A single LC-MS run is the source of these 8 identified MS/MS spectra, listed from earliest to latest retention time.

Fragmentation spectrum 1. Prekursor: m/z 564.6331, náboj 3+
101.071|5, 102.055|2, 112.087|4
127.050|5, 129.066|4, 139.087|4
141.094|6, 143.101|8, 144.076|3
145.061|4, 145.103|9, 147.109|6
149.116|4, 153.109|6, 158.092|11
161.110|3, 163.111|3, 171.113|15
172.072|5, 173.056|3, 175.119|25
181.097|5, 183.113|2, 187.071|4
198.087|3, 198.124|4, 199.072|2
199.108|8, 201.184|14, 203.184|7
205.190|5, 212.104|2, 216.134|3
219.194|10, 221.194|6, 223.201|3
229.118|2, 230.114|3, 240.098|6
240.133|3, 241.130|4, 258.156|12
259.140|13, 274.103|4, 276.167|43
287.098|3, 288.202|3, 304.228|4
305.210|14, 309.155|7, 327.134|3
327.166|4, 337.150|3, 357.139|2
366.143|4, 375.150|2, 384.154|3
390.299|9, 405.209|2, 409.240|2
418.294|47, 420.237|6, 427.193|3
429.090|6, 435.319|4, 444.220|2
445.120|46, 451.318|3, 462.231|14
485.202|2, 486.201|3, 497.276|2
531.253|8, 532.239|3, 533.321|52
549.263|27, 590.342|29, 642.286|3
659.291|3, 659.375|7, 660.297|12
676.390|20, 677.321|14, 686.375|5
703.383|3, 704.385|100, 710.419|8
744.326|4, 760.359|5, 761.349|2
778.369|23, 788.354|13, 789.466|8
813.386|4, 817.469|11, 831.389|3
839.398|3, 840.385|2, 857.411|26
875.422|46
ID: (itraq8)-LDGNLPTQSGETR - 99%
Modified residues: an iTRAQ 8-plex tag on the N-terminus
Matched intensity: 71%
Neutral mass: 1690.877 Da
What each peak is: 175.119 y1, 276.167 y2, 405.209 y3, 462.231 y4, 549.263 y5, 677.321 y6, 778.369 y7, 875.422 y8, 418.294 b1, 533.321 b2, 590.342 b3, 704.385 b4, 817.469 b5, 158.092 y1-NH3, 258.156 y2-H2O, 259.140 y2-NH3, 444.220 y4-H2O, 531.253 y5-H2O, 532.239 y5-NH3, 660.297 y6-NH3, 760.359 y7-H2O, 761.349 y7-NH3, 857.411 y8-H2O, 686.375 b4-H2O, 390.299 a1, 676.390 a4, 789.466 a5, 127.050 int(SG-H2O), 144.076 int(GN-CO), 145.061 int(SG), 171.113 int(PT-CO), 172.072 int(GN), 173.056 int(DG), 181.097 int(PT-H2O), 187.071 int(GE), 199.108 int(PT), 212.104 int(TQ-H2O), 230.114 int(TQ), 274.103 int(SGE), 287.098 int(DGN), 309.155 int(PTQ-H2O), 327.166 int(PTQ), 375.150 int(SGET), 101.071 immonium Q, 102.055 immonium E, 112.087 immonium R-NH3, 305.210 intact tag

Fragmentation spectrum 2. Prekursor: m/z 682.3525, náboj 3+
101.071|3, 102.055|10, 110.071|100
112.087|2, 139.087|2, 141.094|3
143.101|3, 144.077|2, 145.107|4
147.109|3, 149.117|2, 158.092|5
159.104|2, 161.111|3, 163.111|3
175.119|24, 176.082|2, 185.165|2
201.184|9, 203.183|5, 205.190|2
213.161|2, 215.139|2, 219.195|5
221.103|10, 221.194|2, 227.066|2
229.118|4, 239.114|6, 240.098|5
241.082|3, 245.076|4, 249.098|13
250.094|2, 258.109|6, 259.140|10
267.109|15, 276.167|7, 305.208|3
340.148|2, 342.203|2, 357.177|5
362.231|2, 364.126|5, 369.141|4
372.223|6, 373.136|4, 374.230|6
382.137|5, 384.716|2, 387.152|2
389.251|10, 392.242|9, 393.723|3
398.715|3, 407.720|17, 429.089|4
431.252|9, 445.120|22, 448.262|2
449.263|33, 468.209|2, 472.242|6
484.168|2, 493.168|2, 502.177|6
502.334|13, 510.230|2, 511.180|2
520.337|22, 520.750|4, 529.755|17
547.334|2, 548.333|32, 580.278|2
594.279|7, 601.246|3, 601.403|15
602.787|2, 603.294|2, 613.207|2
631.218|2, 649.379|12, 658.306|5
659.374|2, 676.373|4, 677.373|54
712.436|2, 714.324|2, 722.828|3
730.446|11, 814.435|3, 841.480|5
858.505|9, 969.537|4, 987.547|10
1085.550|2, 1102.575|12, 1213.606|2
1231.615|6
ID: (itraq8)-SGVEHEDEQEVILTR - 99%
Modified residues: an iTRAQ 8-plex tag on the N-terminus
Matched intensity: 81%
Neutral mass: 2044.036 Da
What each peak is: 175.119 y1, 276.167 y2, 389.251 y3, 502.334 y4, 601.403 y5, 730.446 y6, 858.505 y7, 987.547 y8, 1102.575 y9, 1231.615 y10, 392.242 b1, 449.263 b2, 548.333 b3, 677.373 b4, 814.435 b5, 407.720 b5++, 472.242 b6++, 529.755 b7++, 594.279 b8++, 658.306 b9++, 722.828 b10++, 158.092 y1-NH3, 259.140 y2-NH3, 372.223 y3-NH3, 712.436 y6-H2O, 841.480 y7-NH3, 969.537 y8-H2O, 1085.550 y9-NH3, 1213.606 y10-H2O, 431.252 b2-H2O, 398.715 b5-H2O++, 520.750 b7-H2O++, 520.337 a3, 649.379 a4, 185.165 int(VI-CO), 213.161 int(VI), 215.139 int(LT), 227.066 int(ED-H2O), 229.118 int(VE), 239.114 int(EH-CO), 240.098 int(EQ-H2O), 245.076 int(ED), 249.098 int(EH-H2O), 258.109 int(EQ), 267.109 int(EH), 342.203 int(EVI), 357.177 int(QEV), 364.126 int(HED-H2O), 369.141 int(EQE-H2O), 373.136 int(DEQ), 382.137 int(HED), 387.152 int(EQE), 502.177 int(EDEQ), 511.180 int(EHED), 101.071 immonium Q, 102.055 immonium E, 110.071 immonium H, 112.087 immonium R-NH3, 305.208 intact tag

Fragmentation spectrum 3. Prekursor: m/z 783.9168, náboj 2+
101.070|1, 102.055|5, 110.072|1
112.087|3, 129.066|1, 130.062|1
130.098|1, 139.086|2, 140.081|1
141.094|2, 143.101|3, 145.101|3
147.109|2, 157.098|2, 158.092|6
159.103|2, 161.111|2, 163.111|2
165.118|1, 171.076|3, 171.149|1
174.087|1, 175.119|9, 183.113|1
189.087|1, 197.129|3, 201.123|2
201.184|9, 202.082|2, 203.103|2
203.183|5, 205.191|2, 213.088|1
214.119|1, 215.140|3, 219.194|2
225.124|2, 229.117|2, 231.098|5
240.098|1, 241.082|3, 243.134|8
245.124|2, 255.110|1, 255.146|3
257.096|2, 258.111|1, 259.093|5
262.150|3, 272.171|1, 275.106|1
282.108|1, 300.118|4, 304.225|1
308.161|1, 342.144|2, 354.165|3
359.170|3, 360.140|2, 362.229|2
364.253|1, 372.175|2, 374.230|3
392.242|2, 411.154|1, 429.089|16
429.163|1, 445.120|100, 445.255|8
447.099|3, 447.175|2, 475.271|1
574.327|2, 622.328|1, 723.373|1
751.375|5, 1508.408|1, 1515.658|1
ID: (itraq8)-STEELEVVNSR - 90%
Modified residues: an iTRAQ 8-plex tag on the N-terminus
Matched intensity: 15%
Neutral mass: 1565.819 Da
What each peak is: 175.119 y1, 262.150 y2, 574.327 y5, 392.242 b1, 622.328 b3, 751.375 b4, 158.092 y1-NH3, 245.124 y2-NH3, 359.170 y3-NH3, 364.253 a1, 723.373 a4, 102.055 immonium E, 112.087 immonium R-NH3

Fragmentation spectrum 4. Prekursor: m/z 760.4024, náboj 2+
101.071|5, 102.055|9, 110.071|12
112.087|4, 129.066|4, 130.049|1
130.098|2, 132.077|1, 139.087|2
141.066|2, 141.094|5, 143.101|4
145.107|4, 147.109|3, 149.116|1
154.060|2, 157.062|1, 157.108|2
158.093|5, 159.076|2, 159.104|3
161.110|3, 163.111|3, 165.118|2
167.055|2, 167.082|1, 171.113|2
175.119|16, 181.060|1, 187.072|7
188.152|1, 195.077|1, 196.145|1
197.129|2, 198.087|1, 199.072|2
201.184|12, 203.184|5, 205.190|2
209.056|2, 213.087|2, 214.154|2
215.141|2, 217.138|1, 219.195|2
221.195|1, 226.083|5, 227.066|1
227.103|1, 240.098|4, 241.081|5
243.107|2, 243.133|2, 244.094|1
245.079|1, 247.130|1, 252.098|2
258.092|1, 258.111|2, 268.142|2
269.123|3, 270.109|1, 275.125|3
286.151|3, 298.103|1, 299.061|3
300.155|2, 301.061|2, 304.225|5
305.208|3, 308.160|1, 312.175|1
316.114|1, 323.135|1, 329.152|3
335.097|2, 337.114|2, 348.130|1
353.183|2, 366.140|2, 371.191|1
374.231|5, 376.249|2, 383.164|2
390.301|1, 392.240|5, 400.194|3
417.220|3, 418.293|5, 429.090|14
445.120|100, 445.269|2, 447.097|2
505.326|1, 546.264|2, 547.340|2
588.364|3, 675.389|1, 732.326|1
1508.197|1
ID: (itraq8)-LEQLGEENQR - 90%
Modified residues: an iTRAQ 8-plex tag on the N-terminus
Matched intensity: 17%
Neutral mass: 1518.790 Da
What each peak is: 175.119 y1, 417.220 y3, 546.264 y4, 732.326 y6, 418.293 b1, 547.340 b2, 675.389 b3, 157.108 y1-H2O, 158.093 y1-NH3, 286.151 y2-NH3, 400.194 y3-NH3, 329.152 y5-H2O++, 390.301 a1, 101.071 immonium Q, 102.055 immonium E, 112.087 immonium R-NH3, 305.208 intact tag

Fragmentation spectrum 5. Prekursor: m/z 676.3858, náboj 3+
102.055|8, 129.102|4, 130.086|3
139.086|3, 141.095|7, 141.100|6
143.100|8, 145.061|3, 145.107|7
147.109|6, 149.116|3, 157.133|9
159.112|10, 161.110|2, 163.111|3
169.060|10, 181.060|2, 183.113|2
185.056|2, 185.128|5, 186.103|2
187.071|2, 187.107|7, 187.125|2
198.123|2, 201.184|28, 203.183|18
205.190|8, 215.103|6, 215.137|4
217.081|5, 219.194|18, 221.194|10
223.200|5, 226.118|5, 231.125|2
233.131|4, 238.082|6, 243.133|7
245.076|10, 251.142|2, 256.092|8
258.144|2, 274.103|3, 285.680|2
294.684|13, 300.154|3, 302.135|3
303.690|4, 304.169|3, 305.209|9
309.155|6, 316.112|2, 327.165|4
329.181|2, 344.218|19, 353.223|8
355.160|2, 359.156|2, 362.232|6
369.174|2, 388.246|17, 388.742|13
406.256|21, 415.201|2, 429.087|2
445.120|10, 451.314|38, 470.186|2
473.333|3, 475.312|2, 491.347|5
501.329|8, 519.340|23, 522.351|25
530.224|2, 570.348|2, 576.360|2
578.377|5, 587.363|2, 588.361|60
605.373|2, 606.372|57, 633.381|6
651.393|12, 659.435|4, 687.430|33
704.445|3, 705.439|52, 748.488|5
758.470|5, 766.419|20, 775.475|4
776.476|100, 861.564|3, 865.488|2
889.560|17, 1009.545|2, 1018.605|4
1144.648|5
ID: (itraq8)-TLSVAIEGSVDEAK(itraq8) - 99%
Modified residues: an iTRAQ 8-plex tag on the N-terminus and an iTRAQ 8-plex tag on K14
Matched intensity: 66%
Neutral mass: 2026.136 Da
What each peak is: 451.314 y1, 522.351 y2, 651.393 y3, 766.419 y4, 865.488 y5, 1009.545 y7, 406.256 b1, 519.340 b2, 606.372 b3, 705.439 b4, 776.476 b5, 889.560 b6, 1018.605 b7, 633.381 y3-H2O, 501.329 b2-H2O, 588.361 b3-H2O, 687.430 b4-H2O, 758.470 b5-H2O, 1144.648 b9-H2O, 491.347 a2, 578.377 a3, 748.488 a5, 861.564 a6, 145.061 int(GS), 157.133 int(AI-CO), 159.112 int(SV-CO), 169.060 int(EG-H2O), 185.128 int(AI), 187.071 int(EG), 187.107 int(SV), 215.103 int(VD), 215.137 int(IE-CO), 217.081 int(DE-CO), 243.133 int(IE), 245.076 int(DE), 256.092 int(EGS-H2O), 258.144 int(SVA), 274.103 int(EGS), 300.154 int(IEG), 302.135 int(SVD), 316.112 int(DEA), 359.156 int(GSVD), 102.055 immonium E, 305.209 intact tag

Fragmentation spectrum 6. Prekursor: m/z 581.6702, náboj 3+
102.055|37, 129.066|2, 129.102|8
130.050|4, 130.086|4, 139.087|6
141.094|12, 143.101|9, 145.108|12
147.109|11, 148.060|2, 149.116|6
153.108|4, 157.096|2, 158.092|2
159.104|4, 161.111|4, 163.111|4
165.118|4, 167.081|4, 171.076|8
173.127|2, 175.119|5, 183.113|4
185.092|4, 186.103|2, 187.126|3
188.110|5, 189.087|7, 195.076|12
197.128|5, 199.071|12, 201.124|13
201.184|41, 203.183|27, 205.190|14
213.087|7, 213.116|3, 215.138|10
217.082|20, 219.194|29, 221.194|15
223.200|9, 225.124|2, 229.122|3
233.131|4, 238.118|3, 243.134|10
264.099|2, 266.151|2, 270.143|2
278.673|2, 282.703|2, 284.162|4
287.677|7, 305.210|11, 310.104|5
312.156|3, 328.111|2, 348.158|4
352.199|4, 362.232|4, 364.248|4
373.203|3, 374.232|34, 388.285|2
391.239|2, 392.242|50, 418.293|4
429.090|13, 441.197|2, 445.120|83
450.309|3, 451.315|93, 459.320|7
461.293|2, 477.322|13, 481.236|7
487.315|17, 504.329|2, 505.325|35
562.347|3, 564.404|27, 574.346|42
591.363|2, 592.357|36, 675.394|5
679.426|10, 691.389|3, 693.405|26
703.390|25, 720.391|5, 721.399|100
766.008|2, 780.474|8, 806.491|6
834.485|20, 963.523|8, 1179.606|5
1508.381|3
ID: (itraq8)-SLSELETDIK(itraq8) - 99%
Modified residues: an iTRAQ 8-plex tag on the N-terminus and an iTRAQ 8-plex tag on K10
Matched intensity: 54%
Neutral mass: 1741.989 Da
What each peak is: 451.315 y1, 564.404 y2, 282.703 y2++, 679.426 y3, 780.474 y4, 392.242 b1, 505.325 b2, 592.357 b3, 721.399 b4, 834.485 b5, 963.523 b6, 1179.606 b8, 487.315 b2-H2O, 574.346 b3-H2O, 703.390 b4-H2O, 364.248 a1, 693.405 a4, 806.491 a5, 173.127 int(LS-CO), 183.113 int(LS-H2O), 189.087 int(SE-CO), 199.071 int(SE-H2O), 201.124 int(LS), 215.138 int(EL-CO), 217.082 int(SE), 225.124 int(EL-H2O), 243.134 int(EL), 102.055 immonium E, 305.210 intact tag

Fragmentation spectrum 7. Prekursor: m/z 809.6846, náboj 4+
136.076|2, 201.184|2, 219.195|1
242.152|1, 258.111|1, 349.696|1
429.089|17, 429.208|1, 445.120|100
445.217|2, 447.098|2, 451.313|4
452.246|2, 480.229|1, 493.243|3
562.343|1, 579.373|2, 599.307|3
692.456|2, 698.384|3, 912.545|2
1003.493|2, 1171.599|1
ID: (itraq8)-M(ox)FVM(ox)TGPALAEIDLQELQGYLQK(itraq8) - 90%
Modified residues: an iTRAQ 8-plex tag on the N-terminus, oxidation on M1, oxidation on M4 and an iTRAQ 8-plex tag on K23
Matched intensity: 16%
Neutral mass: 3234.709 Da
What each peak is: 451.313 y1, 579.373 y2, 692.456 y3, 912.545 y5, 452.246 b1, 599.307 b2, 698.384 b3, 1003.493 b6, 1171.599 b8, 562.343 y2-NH3, 136.076 immonium Y

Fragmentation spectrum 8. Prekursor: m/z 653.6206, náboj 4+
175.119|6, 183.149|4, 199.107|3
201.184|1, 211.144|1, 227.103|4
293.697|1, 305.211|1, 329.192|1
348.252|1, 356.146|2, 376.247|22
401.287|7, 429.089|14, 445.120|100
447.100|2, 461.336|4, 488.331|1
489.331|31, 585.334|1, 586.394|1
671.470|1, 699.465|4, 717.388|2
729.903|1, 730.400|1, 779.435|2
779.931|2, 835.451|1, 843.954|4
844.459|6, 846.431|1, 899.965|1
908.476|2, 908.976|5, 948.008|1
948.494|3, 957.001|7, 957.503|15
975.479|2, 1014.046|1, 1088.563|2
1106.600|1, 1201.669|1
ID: (itraq8)-AIPLPEEVTRILEENSDLIR - 99%
Modified residues: an iTRAQ 8-plex tag on the N-terminus
Matched intensity: 51%
Neutral mass: 2610.453 Da
What each peak is: 175.119 y1, 401.287 y3, 717.388 y6, 846.431 y7, 975.479 y8, 1088.563 y9, 1201.669 y10, 729.903 y12++, 779.435 y13++, 843.954 y14++, 908.476 y15++, 957.001 y16++, 376.247 b1, 489.331 b2, 586.394 b3, 699.465 b4, 585.334 y5-H2O, 835.451 y14-NH3++, 899.965 y15-NH3++, 948.494 y16-NH3++, 348.252 a1, 461.336 a2, 671.470 a4, 356.146 int(PEE), 305.211 intact tag, 730.400 y12++ iso1, 779.931 y13++ iso1, 844.459 y14++ iso1, 908.976 y15++ iso1, 957.503 y16++ iso1

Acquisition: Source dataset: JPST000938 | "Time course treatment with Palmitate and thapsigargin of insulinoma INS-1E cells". The sample is from Rattus rattus. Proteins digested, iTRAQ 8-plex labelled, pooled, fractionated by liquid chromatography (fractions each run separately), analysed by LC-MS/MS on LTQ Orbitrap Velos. Conditions of this sample: material: INS-1E insulinoma cells; strain: INS-1E. Proteins were cut into peptides with trypsin. Instrument: LTQ Orbitrap Velos; fragmentation: HCD.